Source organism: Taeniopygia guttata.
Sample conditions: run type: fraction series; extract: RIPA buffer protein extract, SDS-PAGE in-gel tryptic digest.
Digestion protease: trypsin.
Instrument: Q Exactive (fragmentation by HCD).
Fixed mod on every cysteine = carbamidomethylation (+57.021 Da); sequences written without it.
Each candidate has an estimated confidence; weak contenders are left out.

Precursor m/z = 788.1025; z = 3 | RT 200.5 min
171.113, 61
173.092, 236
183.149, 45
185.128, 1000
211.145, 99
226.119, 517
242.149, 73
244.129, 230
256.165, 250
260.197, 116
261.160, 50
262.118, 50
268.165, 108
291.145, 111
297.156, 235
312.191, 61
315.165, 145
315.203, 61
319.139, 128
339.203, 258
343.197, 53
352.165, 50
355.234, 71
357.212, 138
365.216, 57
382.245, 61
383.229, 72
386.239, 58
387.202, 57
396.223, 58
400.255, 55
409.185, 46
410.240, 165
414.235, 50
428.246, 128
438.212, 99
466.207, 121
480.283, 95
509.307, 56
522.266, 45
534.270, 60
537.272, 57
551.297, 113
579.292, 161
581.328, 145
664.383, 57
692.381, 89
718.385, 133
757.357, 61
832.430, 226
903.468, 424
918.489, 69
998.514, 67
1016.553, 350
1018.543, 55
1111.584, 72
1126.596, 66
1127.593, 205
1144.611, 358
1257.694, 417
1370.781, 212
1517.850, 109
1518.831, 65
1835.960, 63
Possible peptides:
* LAATAVGGGFFLLQIANHTGYIK (prob. 99%)
Elemental formula: C111H172N28O29
Theoretical neutral mass: 2361.2845 Da
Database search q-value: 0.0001
Taxon: Taeniopygia guttata
Order not shown by the fragments: L1-A2, G7-F10, G20-Y21, I22-K23
Annotated peaks: 171.113 [internal-AV], 173.092 [internal-AT], 185.128 [b2], 226.119 [internal-AAT-H2O], 242.149 [internal-LQ], 244.129 [internal-AAT], 256.165 [b3], 260.197 [y2], 261.160 [internal-FL], 262.118 [internal-GGF], 315.165 [internal-AATA], 319.139 [internal-GGGF], 339.203 [b4-H2O], 343.197 [internal-ATAV], 352.165 [internal-GFF], 355.234 [internal-LLQ], 357.212 [b4], 400.255 [a5], 409.185 [internal-GGFF], 410.240 [b5-H2O], 428.246 [b5], 480.283 [y4], 509.307 [b6-H2O], 581.328 [y5], 718.385 [y6], 832.430 [y7], 903.468 [y8], 918.489 [y17^2+], 1016.553 [y9], 1126.596 [y10-H2O], 1127.593 [y10-NH3], 1144.611 [y10], 1257.694 [y11], 1370.781 [y12], 1517.850 [y13], 1835.960 [y17]